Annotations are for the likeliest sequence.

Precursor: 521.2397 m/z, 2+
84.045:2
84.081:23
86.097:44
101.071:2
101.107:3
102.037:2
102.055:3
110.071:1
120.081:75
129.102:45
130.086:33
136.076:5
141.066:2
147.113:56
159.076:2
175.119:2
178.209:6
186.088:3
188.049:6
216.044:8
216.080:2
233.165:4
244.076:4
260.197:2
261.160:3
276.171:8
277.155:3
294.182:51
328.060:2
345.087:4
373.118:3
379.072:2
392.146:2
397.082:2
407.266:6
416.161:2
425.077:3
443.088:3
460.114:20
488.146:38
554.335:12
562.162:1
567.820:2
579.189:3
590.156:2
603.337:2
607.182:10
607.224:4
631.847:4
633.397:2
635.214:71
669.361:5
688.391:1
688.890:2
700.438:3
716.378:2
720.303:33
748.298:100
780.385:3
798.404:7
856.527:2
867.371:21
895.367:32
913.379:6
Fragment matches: {"147.113": "y1 +K", "294.182": "y2 +F", "407.266": "y3 +I", "261.160": "y4++ +N", "635.214": "b5", "748.298": "b6 +I", "895.367": "b7 +F", "129.102": "y1-H2O", "130.086": "y1-NH3", "276.171": "y2-H2O", "277.155": "y2-NH3", "84.045": "a1", "607.224": "a5", "720.303": "a6", "867.371": "a7", "84.081": "Imm-K-NH3", "86.097": "Imm-L/I", "101.107": "Imm-K", "102.055": "Imm-E", "120.081": "Imm-F"}
Call: [-18.0106]-EN[+0.9840]T[+79.9663]INIFK
Assignment confidence: uncertain
Could also be: [-18.0106]-ENT[+79.9663]IN[+0.9840]IFK - outside chance
The fragments leave the site open.
Precursor neutral mass: 1040.465 Da

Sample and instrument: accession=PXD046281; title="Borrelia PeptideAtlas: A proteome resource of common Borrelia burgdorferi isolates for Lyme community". Sample from Borreliella burgdorferi. Conditions of this sample: run type: fraction series; strain: B31-5A4; extract: total proteome, high pH reversed-phase fractionation; fraction: fraction 12.